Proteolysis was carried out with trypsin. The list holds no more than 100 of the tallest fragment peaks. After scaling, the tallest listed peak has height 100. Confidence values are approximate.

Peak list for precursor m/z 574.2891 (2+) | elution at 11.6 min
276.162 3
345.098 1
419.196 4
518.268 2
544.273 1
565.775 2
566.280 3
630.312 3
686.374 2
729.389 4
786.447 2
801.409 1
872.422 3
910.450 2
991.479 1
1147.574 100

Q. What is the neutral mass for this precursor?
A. 1146.564 Da, the result of (m/z minus 1.00728) times 2.

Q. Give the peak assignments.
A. 276.162 y2 | 630.312 y6 | 729.389 y7 | 991.479 y9 | 419.196 b3 | 518.268 b4 | 686.374 b6 | 872.422 b8 | 565.775 parent-NH3 2+ | 1147.574 parent | 566.280 parent-NH3 2+ M+1

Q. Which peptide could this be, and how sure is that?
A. RFDVPAGETR (99%)

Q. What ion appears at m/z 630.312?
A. mz=630.312; ion=y6; description=the last 6 residues (PAGETR), charge 1+

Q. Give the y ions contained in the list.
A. y2, y6, y7 and y9.

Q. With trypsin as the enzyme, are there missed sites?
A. 1 altogether: after R1.

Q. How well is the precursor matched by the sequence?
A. The theoretical value, m/z 574.2964, yields a relative error of -12.6 ppm.